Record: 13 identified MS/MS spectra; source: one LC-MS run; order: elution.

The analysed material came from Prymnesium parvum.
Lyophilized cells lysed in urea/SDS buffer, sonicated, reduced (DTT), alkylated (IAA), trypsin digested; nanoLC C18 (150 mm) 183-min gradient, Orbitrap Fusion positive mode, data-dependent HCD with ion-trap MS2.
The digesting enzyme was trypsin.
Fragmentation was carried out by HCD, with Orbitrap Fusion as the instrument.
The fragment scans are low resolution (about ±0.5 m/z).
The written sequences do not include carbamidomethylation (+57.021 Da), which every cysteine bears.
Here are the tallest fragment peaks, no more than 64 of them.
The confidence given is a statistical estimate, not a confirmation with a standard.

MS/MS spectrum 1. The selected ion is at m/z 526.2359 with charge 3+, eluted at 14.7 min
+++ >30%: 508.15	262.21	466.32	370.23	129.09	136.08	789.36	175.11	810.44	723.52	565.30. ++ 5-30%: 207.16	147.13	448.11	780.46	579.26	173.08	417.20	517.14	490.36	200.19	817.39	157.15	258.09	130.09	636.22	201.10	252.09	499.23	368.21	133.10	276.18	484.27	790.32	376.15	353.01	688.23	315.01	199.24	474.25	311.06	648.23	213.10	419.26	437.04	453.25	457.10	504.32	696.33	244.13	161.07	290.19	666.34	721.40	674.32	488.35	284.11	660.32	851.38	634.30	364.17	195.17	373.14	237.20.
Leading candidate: GGHGGAAASTSSASMAEK (0.99)
Peak assignments:
y1-H2O	129.09
y1	147.13
b3	252.09
y2	276.18
b8++	290.19
b7	508.15
y5	565.30
b8	579.26
y6	636.22
b9	666.34
y8	810.44

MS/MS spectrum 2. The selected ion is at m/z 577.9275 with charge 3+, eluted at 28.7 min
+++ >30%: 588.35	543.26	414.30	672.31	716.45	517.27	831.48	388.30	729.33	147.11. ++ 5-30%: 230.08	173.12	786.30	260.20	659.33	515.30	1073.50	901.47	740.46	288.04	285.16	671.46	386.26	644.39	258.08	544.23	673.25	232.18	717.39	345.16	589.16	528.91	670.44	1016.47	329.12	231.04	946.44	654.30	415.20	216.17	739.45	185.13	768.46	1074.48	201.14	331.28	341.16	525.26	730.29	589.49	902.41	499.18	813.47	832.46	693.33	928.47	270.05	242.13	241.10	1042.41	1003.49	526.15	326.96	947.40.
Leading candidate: RGAEEEGGDDGAAEGAIK (0.99)
Peak assignments:
y1	147.11
y2-H2O	242.13
y2	260.20
b3	285.16
y3	331.28
a4	386.26
y4	388.30
b4	414.30
b4 13C	415.20
a5	515.30
y5	517.27
b5-H2O	525.26
b5	543.26
b5 13C	544.23
y6	588.35
y6 13C	589.16
b6-H2O	654.30
y7	659.33
b6	672.31
b6 13C	673.25
y8	716.45
y8 13C	717.39
b7	729.33
b7 13C	730.29
b8	786.30
y9	831.48
y9 13C	832.46
b9	901.47
b9 13C	902.41
y10-H2O	928.47
y10	946.44
y10 13C	947.40
y11	1003.49
b10	1016.47
y12-H2O	1042.41
b11	1073.50
b11 13C	1074.48

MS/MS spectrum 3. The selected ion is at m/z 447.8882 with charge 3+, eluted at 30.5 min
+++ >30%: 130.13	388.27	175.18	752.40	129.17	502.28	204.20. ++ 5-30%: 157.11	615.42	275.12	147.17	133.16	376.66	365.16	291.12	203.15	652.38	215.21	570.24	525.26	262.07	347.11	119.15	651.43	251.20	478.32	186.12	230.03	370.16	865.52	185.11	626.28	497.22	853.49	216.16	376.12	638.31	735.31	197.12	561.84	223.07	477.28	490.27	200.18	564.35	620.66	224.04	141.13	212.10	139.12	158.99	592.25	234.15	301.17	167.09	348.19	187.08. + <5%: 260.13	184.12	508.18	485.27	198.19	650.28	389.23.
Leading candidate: TTCNLHINPSGK (0.99)
Peak assignments:
y1-H2O	129.17
y1-NH3	130.13
y1	147.17
a2	175.18
b2-H2O	185.11
y2-H2O or b2-NH3	186.12
b2	203.15
y2	204.20
y3	291.12
y4-H2O	370.16
y7++	376.66
y4	388.27
y4 13C	389.23
b4	477.28
y5-NH3	485.27
y9++	490.27
y5	502.28
y10++ or b10++	570.24
y6	615.42
y7	752.40
y8	865.52

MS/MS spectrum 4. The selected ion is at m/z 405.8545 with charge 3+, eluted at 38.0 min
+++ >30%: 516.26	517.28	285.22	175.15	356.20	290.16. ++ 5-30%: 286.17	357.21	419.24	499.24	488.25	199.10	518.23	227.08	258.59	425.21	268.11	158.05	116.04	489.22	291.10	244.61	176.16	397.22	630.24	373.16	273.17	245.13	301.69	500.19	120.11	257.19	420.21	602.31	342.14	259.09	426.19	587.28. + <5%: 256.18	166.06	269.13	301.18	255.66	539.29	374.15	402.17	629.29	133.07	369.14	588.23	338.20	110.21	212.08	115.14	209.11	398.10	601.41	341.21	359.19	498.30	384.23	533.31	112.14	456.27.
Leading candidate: FHACIAPEDR (0.99)
Peak assignments:
y1-NH3	158.05
y1	175.15
a2	257.19
b4++ or y4++	258.59
b2-NH3	268.11
b2	285.22
y2	290.16
b3-H2O	338.20
b3	356.20
y3	419.24
a4	488.25
y4-NH3 or b4-NH3	499.24
y4 or b4	516.26
y5	587.28
b5	629.29

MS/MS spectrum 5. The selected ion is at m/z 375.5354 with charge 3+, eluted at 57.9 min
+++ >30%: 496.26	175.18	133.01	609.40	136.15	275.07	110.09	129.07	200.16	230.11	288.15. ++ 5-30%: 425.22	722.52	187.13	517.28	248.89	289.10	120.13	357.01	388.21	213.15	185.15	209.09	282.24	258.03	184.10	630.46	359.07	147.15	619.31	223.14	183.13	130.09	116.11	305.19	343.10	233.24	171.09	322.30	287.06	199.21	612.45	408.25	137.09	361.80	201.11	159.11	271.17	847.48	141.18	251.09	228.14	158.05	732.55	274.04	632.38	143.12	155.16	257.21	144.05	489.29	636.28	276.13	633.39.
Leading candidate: GACNLLAHIR (0.99)
Peak assignments:
H immonium	110.09
b2	129.07
y1-NH3	158.05
y1	175.18
y3++	213.15
y2-NH3 or b3-H2O	271.17
y2	288.15
y5++	305.19
y6++	361.80
y3-NH3	408.25
y3	425.22
y4	496.26
y5	609.40
y6	722.52

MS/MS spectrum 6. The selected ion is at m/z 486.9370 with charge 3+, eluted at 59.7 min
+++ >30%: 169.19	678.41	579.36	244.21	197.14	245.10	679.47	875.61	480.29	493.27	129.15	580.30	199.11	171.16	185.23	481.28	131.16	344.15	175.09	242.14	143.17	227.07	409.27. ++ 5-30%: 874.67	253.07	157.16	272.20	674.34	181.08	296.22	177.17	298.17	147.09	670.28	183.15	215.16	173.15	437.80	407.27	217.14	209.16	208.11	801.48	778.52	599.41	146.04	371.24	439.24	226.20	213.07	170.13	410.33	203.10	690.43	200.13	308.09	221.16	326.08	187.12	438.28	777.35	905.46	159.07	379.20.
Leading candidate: EDVLQPVVVAHPR (0.99)
Peak assignments:
y1-H2O	157.16
y1	175.09
a2	217.14
b2-H2O or y6+++	227.07
y2	272.20
b3	344.15
y3	409.27
y8++	437.80
b4-H2O	439.24
y4	480.29
y5	579.36
y6	678.41
y7	777.35
y8	874.67

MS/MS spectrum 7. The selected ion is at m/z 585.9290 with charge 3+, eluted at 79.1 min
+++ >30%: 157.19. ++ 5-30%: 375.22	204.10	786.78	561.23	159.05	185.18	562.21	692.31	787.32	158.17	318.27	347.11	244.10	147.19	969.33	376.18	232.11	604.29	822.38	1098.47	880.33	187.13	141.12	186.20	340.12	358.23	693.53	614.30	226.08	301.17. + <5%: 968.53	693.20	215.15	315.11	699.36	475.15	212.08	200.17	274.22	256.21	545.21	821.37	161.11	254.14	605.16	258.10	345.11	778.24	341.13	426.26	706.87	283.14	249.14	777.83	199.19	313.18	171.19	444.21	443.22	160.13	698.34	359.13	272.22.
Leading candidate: AICADKEFEMWGNGK (0.99)
Peak assignments:
y1	147.19
a2	157.19
W immonium	159.05
b2	185.18
y2-NH3	187.13
y2	204.10
y3-NH3	301.17
y3	318.27
b3	345.11
y6++	347.11
y4-NH3	358.23
y4	375.22
y4 13C	376.18
y5	561.23
y6	692.31
y6 13C	693.20
y13++	786.78
y7	821.37
y8	968.53

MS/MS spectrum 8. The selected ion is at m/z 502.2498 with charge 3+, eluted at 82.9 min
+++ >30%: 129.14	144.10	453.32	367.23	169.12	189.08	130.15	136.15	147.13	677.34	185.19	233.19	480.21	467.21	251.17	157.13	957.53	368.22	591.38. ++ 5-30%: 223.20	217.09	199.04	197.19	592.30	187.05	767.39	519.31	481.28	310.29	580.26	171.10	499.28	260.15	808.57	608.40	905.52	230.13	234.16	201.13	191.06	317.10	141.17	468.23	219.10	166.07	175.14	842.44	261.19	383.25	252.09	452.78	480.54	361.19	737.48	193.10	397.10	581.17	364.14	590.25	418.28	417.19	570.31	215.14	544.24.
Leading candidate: DTIHIEGMQLGYK (0.99)
Peak assignments:
y1-H2O	129.14
Y immonium	136.15
y1	147.13
a2	189.08
b2-H2O	199.04
b2	217.09
y2	310.29
y3	367.23
b4	467.21
y4	480.21
b5	580.26
y5	608.40

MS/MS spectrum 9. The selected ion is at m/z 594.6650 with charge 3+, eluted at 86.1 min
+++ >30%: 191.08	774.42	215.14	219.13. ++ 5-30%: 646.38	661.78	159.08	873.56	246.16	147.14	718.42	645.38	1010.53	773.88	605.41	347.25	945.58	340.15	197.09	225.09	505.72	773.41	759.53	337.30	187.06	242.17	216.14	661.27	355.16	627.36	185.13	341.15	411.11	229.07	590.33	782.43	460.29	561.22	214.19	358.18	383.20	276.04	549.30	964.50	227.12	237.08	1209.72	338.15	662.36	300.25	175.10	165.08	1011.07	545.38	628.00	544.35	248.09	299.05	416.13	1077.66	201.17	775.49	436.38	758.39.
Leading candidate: AFQLLAQHVLASQEVK (0.99)
Peak assignments:
y1	147.14
a2	191.08
b2-H2O	201.17
b2	219.13
y2	246.16
b3	347.25
y3-NH3	358.18
b4	460.29
y9++	505.72
a5	545.38
y5	590.33
y11++	605.41
b6-NH3	627.36
y6	661.27
y12++	661.78
y13++	718.42
y7	774.42
y7 13C	775.49
y14++	782.43
y8	873.56
y9	1010.53
y11	1209.72

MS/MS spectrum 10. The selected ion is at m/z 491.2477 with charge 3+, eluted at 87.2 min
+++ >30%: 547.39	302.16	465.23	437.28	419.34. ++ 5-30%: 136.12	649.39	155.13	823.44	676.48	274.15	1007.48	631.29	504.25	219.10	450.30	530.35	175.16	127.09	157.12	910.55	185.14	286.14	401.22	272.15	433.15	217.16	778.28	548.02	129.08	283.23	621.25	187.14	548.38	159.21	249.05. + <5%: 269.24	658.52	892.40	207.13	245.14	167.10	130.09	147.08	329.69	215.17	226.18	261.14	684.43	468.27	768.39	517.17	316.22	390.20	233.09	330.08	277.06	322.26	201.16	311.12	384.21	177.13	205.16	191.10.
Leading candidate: PGFYPSFEPFRK (0.90); alternatively EAAAARRAAGGGEER (0.05)
Different peptides fit this precursor.
Peak assignments (top candidate):
a2	127.09
Y immonium	136.12
y1	147.08
b2	155.13
a3	274.15
b3	302.16
b6-H2O++	316.22
a4	437.28
y3	450.30
b4	465.23
y8++	504.25
y4-NH3	530.35
y4	547.39
b6-H2O	631.29
b6	649.39
y5	676.48
y6	823.44
y7	910.55
y8	1007.48

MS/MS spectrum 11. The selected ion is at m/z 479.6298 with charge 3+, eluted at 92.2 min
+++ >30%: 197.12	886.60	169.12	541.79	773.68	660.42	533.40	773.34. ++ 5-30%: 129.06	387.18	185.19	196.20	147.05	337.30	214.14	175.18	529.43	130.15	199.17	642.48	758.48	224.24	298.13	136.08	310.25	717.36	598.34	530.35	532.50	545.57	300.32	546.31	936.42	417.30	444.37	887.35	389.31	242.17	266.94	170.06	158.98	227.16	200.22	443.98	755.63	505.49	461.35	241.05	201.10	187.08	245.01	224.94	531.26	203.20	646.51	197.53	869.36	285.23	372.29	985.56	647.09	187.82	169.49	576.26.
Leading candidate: QILPVIIDRLEK (0.99)
Peak assignments:
y1-H2O	129.06
y1	147.05
a2	214.14
b2-H2O	224.24
b2	242.17
b3-H2O	337.30
y3-NH3	372.29
y6++	387.18
y3	389.31
y7++	443.98
y9++	541.79
y4	545.57
y10++	598.34
y5-H2O	642.48
y5	660.42
y6	773.68
y7	886.60
y8	985.56

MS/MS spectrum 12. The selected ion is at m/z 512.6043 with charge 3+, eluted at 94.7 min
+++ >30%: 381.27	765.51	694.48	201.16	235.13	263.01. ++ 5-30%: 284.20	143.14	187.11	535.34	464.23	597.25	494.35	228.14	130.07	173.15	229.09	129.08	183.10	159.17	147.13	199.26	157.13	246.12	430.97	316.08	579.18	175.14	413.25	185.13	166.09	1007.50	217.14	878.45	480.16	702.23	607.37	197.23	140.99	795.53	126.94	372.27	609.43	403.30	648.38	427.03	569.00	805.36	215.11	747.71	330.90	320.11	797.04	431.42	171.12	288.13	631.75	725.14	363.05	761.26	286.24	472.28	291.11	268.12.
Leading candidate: GGLDGEELASLLPHK (0.99)
Peak assignments:
y1-H2O	129.08
y1-NH3	130.07
y1	147.13
b3	228.14
y2	284.20
a5	372.27
y3	381.27
y8-H2O++ or y12-H2O+++	430.97
y4	494.35
y10++	569.00
y11++	597.25
y5	607.37
y6	694.48
y7	765.51
y8	878.45
y9	1007.50

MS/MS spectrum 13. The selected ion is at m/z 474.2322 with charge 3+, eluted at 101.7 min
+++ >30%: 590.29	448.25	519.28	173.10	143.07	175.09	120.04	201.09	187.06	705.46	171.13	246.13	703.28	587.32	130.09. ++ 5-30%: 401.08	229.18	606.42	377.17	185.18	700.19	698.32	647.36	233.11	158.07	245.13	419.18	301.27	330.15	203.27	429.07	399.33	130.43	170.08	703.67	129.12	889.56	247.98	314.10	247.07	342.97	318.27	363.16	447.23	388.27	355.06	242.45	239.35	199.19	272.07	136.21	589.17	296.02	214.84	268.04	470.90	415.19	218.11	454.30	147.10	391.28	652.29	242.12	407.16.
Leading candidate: TVEAMDALAAAMAR (0.99)
Peak assignments:
y1-NH3	158.07
a2	173.10
y1	175.09
b2	201.09
y2	246.13
b3	330.15
y3	377.17
y4	448.25
y5	519.28
y6	590.29
b6	647.36
y7	703.28
y9	889.56